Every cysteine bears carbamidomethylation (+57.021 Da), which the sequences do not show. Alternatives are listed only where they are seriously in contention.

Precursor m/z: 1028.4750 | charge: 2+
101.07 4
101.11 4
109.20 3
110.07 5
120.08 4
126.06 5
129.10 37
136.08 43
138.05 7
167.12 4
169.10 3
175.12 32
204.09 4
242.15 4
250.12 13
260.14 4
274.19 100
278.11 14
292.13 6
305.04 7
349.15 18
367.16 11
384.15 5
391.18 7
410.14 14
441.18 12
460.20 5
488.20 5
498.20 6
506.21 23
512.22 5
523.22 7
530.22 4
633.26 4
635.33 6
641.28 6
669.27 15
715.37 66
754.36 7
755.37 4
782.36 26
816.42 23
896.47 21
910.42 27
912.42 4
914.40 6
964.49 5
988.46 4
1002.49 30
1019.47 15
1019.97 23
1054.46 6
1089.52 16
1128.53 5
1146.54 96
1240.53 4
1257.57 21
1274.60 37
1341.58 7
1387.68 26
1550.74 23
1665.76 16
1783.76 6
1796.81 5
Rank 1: KMMDYLQGSGETPQTDVR 0.99
PTMs: none; Theoretical neutral mass: 2054.9401 Da; Mass error: -2.3 ppm; Bonds covered: 12 of 17; Source protein: Neutral alpha-glucosidase AB (GANAB, Q14697); Protein positions: 337-354
Assignments: 274.19 -> y2+ | 1146.54 -> y11+ | 715.37 -> y6+ | 136.08 -> immonium Y | 1274.60 -> y12+ | 175.12 -> y1+ | 1002.49 -> y9+ | 910.42 -> b7+ | 1387.68 -> y13+ | 782.36 -> b6+ | 1019.97 -> prec-NH3++ | 816.42 -> y7+ | 506.21 -> b4+ | 1550.74 -> y14+ | 1257.57 -> y12-NH3+ | 1665.76 -> y15+ | 1089.52 -> y10+ | 669.27 -> b5+ | 1019.47 -> prec-H2O++ | 410.14 -> internal MDY | 391.18 -> b3+ | 1341.58 -> b12+ | 523.22 -> internal MDYL | 1054.46 -> b9+ | 641.28 -> a5+ | 488.20 -> b4-H2O+ | 1796.81 -> y16+ | 1128.53 -> y11-H2O+ | 260.14 -> b2+ | 1240.53 -> b11+ | 101.07 -> immonium Q | 242.15 -> internal LQ | 101.11 -> a1+

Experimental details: Sample origin: Homo sapiens. Sample conditions: material: bladder tissue; method: LC-MS/MS, Q Exactive HF. MS2 fragmentation method: HCD.